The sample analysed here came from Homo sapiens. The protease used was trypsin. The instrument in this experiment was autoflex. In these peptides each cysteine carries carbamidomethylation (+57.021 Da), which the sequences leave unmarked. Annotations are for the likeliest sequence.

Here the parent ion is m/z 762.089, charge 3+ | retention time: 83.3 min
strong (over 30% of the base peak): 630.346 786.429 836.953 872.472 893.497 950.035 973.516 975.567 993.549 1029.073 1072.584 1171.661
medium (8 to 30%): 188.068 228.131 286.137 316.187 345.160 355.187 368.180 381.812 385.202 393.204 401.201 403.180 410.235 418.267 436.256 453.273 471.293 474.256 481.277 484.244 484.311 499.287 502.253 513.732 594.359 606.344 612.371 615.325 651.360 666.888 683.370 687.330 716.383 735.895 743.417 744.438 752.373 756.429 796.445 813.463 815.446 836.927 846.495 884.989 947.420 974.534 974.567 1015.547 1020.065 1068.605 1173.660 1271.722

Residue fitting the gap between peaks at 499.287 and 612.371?
Observed 113.084, residue mass 113.084, matched to leucine or isoleucine (L/I).

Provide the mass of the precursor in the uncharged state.
Evaluating 3 × (m/z − 1.00728) gives 2283.245 Da.

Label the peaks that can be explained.
228.131 b3 | 316.187 LTT internal | 401.201 TAEV internal | 403.180 TTAE internal | 471.293 a6 | 481.277 b6-H2O | 499.287 b6 | 594.359 b7-H2O | 612.371 b7 | 630.346 y5 | 735.895 y13^2+ | 786.429 y14^2+ | 796.445 b9-H2O | 836.953 y15^2+ | 872.472 y7 | 884.989 y16-NH3^2+ | 893.497 y16^2+ | 950.035 y17^2+ | 973.516 y8 | 993.549 y18^2+ | 1020.065 y19-H2O^2+ | 1029.073 y19^2+ | 1072.584 y9 | 1171.661 y10

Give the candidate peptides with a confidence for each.
AGVASLLTTAEVVVTEIPKEEK [99%]

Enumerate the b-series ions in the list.
b3, b6 and b7.

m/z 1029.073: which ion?
That's y19^2+ at m/z 1029.073, in other words the last 19 residues (ASLLTTAEVVVTEIPKEEK), charge 2+.

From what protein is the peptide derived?
60 kDa heat shock protein, mitochondrial (HSPD1, P10809), residues 533 to 554.

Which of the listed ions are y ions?
y5, y7, y8, y9, y10, y13, y14, y15, y16, y17, y18 and y19.